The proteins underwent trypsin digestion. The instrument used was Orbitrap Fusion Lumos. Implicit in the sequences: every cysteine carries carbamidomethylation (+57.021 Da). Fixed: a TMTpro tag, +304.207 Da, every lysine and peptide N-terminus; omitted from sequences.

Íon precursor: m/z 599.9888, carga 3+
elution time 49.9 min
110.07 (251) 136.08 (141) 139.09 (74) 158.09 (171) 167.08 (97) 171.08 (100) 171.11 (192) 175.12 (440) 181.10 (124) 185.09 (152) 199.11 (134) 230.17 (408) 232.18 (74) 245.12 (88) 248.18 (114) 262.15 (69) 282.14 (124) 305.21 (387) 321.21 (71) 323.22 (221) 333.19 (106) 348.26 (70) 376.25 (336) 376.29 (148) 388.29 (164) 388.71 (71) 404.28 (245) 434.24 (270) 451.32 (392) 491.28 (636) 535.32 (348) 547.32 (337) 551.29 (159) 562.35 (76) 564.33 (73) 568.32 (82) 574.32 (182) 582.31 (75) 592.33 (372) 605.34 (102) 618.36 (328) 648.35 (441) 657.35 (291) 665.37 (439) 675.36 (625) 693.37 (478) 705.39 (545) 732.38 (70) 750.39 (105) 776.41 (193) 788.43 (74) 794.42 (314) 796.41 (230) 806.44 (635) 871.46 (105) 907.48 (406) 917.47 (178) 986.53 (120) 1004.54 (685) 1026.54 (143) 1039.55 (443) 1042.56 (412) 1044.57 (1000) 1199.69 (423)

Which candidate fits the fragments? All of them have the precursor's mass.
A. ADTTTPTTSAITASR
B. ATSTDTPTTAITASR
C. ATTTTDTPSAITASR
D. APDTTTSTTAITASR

Choose A, ADTTTPTTSAITASR.

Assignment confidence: 0.99
Annotation:
  158.09 y1-17
  171.11 internal TP-28
  175.12 y1
  181.10 internal TP-18
  199.11 internal TP
  245.12 y2-17
  262.15 y2
  305.21 tag ion
  333.19 y3
  348.26 a1
  376.25 b1
  434.24 y4
  491.28 b2
  547.32 y5
  564.33 a3
  574.32 b3-18
  592.33 b3
  618.36 y6
  665.37 a4
  675.36 b4-18
  693.37 b4
  705.39 y7
  776.41 b5-18
  788.43 y8-18
  794.42 b5
  806.44 y8
  907.48 y9
  986.53 y10-18
  1004.54 y10